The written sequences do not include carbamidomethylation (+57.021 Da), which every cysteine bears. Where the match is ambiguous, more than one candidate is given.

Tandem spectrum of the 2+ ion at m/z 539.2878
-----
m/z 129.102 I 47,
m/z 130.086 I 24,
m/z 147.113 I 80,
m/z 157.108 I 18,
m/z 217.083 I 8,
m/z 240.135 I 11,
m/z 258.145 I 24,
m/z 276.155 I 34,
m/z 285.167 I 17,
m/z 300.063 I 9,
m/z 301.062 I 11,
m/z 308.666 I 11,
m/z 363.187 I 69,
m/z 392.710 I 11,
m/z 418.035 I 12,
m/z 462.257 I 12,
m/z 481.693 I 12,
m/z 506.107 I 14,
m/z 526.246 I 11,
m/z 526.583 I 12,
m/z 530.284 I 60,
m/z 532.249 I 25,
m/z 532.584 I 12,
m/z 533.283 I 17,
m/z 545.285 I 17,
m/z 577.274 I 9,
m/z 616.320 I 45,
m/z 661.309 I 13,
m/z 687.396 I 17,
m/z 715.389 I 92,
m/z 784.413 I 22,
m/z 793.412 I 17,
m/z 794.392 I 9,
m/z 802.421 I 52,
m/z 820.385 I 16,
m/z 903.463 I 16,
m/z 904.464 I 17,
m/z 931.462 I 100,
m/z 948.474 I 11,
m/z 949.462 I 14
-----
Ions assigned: {"129.102": "y1-H2O", "130.086": "y1-NH3", "147.113": "y1", "217.083": "internal-SE", "258.145": "y2-H2O", "276.155": "y2", "285.167": "b2", "308.666": "b5^2", "363.187": "y3", "392.710": "b7-H2O^2", "462.257": "y4", "530.284": "precursor-H2O^2", "545.285": "b4", "616.320": "b5", "687.396": "a6", "715.389": "b6", "784.413": "b7-H2O", "793.412": "y7", "802.421": "b7", "903.463": "y8-H2O", "904.464": "y8-H2O 13C", "931.462": "b8"}
ID: RQPYAVSEK
Match probability: 99%
PTMs: none
Calculated monoisotopic mass: 1076.5615 Da
Precursor mass error: -0.4 ppm
Share of listed intensity explained: 77%
Measured neutral mass: 1076.561 Da
Order not shown by the fragments: R1-Q2, P3-Y4

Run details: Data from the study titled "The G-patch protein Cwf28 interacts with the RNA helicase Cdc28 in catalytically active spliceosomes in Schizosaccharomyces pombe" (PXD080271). Species sampled: Schizosaccharomyces pombe. Experimental condition: strain: h- cwf28-TAP::KanMX4; genotype: Cwf28 C-terminally TAP-tagged; material: tandem affinity purification eluate from cells; treatment: bait: Cwf28-TAP; medium: YE + 5S, 32 °C; extract: tandem affinity purification, tryptic digest. The peptides result from digestion with trypsin. Setup: LTQ Orbitrap Elite, HCD.